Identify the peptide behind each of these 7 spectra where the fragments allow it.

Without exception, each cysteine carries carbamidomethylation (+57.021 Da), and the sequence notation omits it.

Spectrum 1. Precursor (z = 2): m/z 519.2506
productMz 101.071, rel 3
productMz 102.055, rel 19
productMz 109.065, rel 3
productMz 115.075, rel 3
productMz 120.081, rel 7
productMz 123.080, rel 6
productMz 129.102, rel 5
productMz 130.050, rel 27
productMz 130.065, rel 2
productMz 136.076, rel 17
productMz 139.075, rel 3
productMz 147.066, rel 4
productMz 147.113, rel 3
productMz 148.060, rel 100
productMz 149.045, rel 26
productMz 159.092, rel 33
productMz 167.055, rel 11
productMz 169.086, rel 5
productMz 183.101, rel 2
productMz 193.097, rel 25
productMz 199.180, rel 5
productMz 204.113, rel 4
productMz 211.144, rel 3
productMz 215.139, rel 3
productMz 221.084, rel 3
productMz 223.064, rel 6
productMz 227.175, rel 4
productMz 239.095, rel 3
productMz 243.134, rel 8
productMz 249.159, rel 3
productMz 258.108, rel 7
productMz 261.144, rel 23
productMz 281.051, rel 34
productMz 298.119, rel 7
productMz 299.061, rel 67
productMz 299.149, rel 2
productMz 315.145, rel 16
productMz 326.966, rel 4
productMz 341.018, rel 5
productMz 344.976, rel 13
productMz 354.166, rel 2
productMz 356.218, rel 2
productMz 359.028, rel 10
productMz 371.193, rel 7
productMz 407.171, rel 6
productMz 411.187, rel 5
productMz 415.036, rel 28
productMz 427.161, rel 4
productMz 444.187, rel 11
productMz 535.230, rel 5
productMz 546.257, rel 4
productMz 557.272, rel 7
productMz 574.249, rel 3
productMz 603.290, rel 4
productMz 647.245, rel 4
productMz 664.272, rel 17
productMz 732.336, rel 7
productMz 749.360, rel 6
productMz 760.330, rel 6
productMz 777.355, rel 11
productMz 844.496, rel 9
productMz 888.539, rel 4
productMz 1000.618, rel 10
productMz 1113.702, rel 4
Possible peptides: {"GYWQELIE": "98%"}
PTMs: none
Elemental formula: C49H68N10O15
Backbone bonds with an ion: 5 of 7
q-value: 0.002
Order not fixed by the main ion series: G1-W3
Peak labels:
m/z 148.06: y1
m/z 261.14: y2
m/z 407.17: b3
m/z 535.23: b4
m/z 664.27: b5
m/z 777.36: b6
m/z 130.05: y1-H2O
m/z 243.13: y2-H2O
m/z 356.22: y3-H2O
m/z 647.25: b5-NH3
m/z 760.33: b6-NH3
m/z 193.10: a2
m/z 749.36: a6
m/z 199.18: int(LI-CO)
m/z 227.18: int(LI)
m/z 258.11: int(QE)
m/z 315.15: int(WQ)
m/z 371.19: int(QEL)
m/z 444.19: int(WQE)
m/z 557.27: int(WQEL)
m/z 101.07: imm Q
m/z 102.06: imm E
m/z 136.08: imm Y
m/z 159.09: imm W

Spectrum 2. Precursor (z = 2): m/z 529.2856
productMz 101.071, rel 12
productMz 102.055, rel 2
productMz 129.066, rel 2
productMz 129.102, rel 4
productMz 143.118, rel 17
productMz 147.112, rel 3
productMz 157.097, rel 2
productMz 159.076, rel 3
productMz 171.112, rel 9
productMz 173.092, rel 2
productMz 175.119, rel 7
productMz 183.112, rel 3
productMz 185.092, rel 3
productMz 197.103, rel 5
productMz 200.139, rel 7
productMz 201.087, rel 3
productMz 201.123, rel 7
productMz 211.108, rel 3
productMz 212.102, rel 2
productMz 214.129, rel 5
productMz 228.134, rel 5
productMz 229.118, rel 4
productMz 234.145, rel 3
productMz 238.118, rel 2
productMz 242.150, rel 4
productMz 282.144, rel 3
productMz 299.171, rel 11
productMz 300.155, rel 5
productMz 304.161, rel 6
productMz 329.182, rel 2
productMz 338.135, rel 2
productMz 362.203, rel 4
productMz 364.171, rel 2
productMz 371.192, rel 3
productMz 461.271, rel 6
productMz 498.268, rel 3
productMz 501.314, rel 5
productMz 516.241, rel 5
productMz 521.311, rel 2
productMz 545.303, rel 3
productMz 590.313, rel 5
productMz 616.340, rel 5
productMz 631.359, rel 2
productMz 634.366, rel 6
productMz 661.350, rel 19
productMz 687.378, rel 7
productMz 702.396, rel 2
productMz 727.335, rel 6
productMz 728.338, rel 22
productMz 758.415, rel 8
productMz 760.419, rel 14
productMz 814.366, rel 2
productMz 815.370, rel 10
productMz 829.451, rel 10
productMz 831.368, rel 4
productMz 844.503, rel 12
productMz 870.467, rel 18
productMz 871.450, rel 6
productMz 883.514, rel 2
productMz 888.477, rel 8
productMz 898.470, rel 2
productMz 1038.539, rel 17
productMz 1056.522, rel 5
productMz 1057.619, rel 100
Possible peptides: {"[Delta:H(2)C(2)]-TTAAAAAAAANK": "35%", "anything else": "65%"}
Peak labels:
m/z 147.11: y1
m/z 545.30: y6
m/z 616.34: y7
m/z 687.38: y8
m/z 758.42: y9
m/z 829.45: y10
m/z 229.12: b2
m/z 300.16: b3
m/z 371.19: b4
m/z 129.10: y1-H2O
m/z 211.11: b2-H2O
m/z 282.14: b3-H2O
m/z 201.12: a2

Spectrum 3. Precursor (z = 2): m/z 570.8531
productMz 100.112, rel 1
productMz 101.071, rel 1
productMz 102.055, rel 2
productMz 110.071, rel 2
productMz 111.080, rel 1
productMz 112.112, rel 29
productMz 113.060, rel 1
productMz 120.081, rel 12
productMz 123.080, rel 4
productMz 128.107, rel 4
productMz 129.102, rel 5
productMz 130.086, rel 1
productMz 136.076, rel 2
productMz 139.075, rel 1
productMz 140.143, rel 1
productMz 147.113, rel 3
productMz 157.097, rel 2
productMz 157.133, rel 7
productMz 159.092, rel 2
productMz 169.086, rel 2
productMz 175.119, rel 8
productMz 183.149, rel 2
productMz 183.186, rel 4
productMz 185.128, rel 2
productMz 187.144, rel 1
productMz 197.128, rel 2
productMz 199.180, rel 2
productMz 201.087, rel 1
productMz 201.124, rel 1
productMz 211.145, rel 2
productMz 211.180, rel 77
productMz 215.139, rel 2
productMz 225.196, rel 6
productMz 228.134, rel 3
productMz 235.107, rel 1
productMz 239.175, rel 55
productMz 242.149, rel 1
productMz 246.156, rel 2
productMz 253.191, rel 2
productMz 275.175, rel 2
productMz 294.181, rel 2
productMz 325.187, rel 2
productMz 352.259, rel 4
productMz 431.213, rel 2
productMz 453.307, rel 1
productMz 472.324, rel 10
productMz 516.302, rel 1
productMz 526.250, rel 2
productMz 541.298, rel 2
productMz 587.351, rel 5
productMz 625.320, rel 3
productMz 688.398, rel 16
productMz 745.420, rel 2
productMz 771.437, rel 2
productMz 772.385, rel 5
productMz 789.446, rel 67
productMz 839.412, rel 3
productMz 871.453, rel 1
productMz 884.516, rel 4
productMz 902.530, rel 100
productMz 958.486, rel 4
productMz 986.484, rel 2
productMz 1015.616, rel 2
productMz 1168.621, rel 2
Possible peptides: {"[Delta:H(2)C(2)]-VLITTDLLAR": "85%", "anything else": "15%"}
PTMs: an acetaldehyde adduct on the N-terminus
Backbone bonds with an ion: 8 of 9
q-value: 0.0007
Order not fixed by the main ion series: none
Peak labels:
m/z 175.12: y1
m/z 246.16: y2
m/z 472.32: y4
m/z 587.35: y5
m/z 294.18: y5²⁺
m/z 688.40: y6
m/z 789.45: y7
m/z 902.53: y8
m/z 1015.62: y9
m/z 239.18: b2
m/z 352.26: b3
m/z 453.31: b4
m/z 771.44: y7-H2O
m/z 884.52: y8-H2O
m/z 211.18: a2
m/z 157.13: int(LA-CO)
m/z 185.13: int(LA)
m/z 187.14: int(IT-CO)
m/z 197.13: int(IT-H2O)
m/z 215.14: int(IT)
m/z 431.21: int(ITTD)

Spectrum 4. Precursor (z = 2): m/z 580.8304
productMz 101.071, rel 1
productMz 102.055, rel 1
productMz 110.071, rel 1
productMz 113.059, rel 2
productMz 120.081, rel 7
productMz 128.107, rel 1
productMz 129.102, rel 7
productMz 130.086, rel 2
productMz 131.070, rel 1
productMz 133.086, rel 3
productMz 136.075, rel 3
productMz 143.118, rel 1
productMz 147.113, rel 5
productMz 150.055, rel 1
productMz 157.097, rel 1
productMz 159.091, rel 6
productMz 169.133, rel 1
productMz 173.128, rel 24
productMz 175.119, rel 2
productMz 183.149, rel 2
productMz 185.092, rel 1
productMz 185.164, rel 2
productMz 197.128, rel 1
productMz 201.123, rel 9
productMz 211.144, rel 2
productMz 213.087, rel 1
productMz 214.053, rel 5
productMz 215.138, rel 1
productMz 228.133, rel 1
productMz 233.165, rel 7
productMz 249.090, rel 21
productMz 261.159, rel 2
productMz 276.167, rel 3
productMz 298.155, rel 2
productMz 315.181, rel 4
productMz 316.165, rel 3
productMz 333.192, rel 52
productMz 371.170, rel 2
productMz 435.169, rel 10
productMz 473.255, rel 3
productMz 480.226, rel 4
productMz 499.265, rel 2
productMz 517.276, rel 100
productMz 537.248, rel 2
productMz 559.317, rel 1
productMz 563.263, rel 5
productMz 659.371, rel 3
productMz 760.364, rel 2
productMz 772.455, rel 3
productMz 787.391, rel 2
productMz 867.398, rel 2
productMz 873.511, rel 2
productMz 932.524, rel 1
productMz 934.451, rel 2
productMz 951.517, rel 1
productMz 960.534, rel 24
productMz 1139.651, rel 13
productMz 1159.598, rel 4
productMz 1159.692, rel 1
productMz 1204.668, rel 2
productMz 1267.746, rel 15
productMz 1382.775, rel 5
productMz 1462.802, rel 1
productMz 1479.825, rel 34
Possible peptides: {"TVSTLNDVLAK": "85%", "anything else": "15%"}
PTMs: none
Elemental formula: C50H89N13O18
Backbone bonds with an ion: 5 of 10
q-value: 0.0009
Order not fixed by the main ion series: T1-V2, N6-A10
Peak labels:
m/z 147.11: y1
m/z 659.37: y6
m/z 772.46: y7
m/z 873.51: y8
m/z 960.53: y9
m/z 201.12: b2
m/z 129.10: y1-H2O
m/z 130.09: y1-NH3
m/z 173.13: a2

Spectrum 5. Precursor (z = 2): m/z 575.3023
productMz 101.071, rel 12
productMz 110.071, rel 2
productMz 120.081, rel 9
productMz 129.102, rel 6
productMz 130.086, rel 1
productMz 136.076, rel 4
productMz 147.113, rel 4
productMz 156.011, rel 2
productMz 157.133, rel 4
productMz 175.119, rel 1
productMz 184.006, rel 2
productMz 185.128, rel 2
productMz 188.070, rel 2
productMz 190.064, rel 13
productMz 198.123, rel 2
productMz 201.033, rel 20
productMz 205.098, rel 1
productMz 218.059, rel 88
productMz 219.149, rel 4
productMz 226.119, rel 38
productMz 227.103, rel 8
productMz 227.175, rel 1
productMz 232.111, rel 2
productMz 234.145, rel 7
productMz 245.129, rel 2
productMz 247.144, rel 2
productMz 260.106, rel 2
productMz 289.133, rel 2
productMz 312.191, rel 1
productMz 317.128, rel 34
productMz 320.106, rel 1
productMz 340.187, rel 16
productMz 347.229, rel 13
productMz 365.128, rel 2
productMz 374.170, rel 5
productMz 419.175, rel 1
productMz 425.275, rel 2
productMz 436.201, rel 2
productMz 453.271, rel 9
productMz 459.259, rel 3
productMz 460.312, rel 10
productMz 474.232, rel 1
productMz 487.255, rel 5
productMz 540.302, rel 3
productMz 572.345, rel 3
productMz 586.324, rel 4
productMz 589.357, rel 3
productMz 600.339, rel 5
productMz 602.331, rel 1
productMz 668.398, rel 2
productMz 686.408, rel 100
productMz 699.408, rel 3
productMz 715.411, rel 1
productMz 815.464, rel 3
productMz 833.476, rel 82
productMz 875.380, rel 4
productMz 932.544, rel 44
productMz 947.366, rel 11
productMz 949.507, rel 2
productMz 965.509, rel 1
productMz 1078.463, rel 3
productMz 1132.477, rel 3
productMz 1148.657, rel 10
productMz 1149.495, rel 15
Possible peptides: {"GCVFPEILSK": "99%"}
PTMs: only the fixed ones
Elemental formula: C52H84N12O15S
Backbone bonds with an ion: 8 of 9
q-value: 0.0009
Order not fixed by the main ion series: G1-C2
Peak labels:
m/z 147.11: y1
m/z 234.15: y2
m/z 347.23: y3
m/z 460.31: y4
m/z 589.36: y5
m/z 686.41: y6
m/z 833.48: y7
m/z 932.54: y8
m/z 218.06: b2
m/z 317.13: b3
m/z 129.10: y1-H2O
m/z 130.09: y1-NH3
m/z 668.40: y6-H2O
m/z 815.46: y7-H2O
m/z 190.06: a2
m/z 289.13: a3
m/z 219.15: int(VF-CO)
m/z 227.10: int(PE)
m/z 227.18: int(IL)
m/z 232.11: int(CV-CO)
m/z 245.13: int(FP)
m/z 247.14: int(VF)
m/z 260.11: int(CV)
m/z 340.19: int(PEI)
m/z 374.17: int(FPE)
m/z 453.27: int(PEIL)
m/z 487.26: int(FPEI)
m/z 540.30: int(PEILS)
m/z 120.08: imm F

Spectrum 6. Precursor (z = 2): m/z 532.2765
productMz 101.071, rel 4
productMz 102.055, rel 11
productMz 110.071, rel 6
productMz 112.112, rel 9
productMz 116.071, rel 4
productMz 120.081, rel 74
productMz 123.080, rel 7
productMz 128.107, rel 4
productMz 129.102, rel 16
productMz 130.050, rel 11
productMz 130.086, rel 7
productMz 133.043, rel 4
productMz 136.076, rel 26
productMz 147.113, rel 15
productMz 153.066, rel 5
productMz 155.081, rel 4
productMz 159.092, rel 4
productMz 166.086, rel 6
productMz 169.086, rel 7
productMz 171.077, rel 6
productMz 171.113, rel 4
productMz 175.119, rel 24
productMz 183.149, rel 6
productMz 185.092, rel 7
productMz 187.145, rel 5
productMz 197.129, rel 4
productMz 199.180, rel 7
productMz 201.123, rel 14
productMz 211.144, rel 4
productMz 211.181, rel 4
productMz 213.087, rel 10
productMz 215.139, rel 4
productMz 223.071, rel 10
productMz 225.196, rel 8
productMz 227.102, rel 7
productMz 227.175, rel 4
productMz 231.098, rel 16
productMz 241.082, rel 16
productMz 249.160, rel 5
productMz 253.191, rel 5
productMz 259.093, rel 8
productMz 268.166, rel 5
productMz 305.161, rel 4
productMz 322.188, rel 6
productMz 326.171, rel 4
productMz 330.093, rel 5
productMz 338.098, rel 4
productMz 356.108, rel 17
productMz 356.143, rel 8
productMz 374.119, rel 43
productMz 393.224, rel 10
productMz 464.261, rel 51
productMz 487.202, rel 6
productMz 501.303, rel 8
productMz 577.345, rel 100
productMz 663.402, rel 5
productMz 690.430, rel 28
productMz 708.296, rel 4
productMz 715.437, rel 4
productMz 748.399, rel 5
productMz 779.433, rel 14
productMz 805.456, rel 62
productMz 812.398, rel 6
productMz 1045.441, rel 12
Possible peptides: {"[Acetyl]-DTDILAAFR": "85%", "anything else": "15%"}
PTMs: acetylation on the N-terminus
Elemental formula: C47H74N12O16
Backbone bonds with an ion: 7 of 8
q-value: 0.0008
Order not fixed by the main ion series: D1-T2
Peak labels:
m/z 175.12: y1
m/z 322.19: y2
m/z 393.22: y3
m/z 464.26: y4
m/z 577.35: y5
m/z 690.43: y6
m/z 805.46: y7
m/z 259.09: b2
m/z 374.12: b3
m/z 487.20: b4
m/z 305.16: y2-NH3
m/z 241.08: b2-H2O
m/z 356.11: b3-H2O
m/z 130.05: a1
m/z 231.10: a2
m/z 199.18: int(IL-CO)
m/z 227.18: int(IL)
m/z 120.08: imm F

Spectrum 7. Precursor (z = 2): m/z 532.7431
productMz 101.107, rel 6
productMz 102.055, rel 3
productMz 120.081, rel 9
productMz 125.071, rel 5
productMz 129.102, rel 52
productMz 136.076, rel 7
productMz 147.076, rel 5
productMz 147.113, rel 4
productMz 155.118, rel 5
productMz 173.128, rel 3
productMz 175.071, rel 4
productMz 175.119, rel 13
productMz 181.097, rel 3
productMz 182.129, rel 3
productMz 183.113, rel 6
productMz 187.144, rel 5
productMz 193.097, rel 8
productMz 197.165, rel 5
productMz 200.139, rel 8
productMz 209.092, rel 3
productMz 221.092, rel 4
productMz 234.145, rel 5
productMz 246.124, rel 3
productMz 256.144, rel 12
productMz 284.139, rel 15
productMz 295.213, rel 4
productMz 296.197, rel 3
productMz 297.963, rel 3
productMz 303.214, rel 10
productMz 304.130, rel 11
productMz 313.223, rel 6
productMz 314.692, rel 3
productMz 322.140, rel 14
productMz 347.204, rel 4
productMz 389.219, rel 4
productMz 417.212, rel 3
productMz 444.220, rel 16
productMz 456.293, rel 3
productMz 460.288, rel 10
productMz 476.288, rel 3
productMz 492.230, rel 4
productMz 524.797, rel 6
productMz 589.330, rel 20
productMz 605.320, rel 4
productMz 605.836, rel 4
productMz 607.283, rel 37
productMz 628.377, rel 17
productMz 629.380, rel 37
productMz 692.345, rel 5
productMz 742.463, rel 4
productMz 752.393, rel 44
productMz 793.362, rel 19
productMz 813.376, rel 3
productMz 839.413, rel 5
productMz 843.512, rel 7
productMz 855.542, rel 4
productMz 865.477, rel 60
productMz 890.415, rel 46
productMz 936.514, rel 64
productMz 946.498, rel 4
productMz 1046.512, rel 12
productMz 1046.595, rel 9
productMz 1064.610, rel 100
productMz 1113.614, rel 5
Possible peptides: {"SSPWYGPDR": "99%"}
PTMs: none
Elemental formula: C48H65N13O15
Backbone bonds with an ion: 5 of 8
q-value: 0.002
Order not fixed by the main ion series: G6-D8
Peak labels:
m/z 175.12: y1
m/z 444.22: y4
m/z 607.28: y5
m/z 793.36: y6
m/z 890.42: y7
m/z 175.07: b2
m/z 147.08: a2
m/z 136.08: imm Y

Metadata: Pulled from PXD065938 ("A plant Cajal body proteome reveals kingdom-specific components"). Species of origin: Nicotiana benthamiana. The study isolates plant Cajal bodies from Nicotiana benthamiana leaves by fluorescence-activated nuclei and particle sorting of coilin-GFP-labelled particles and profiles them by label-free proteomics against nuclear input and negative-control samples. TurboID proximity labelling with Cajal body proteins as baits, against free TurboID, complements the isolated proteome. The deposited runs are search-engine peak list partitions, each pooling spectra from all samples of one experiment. Enzyme used for proteolysis: trypsin. Peaks come from MaxQuant's processed lists, in which most multiply charged fragments are given as 1+.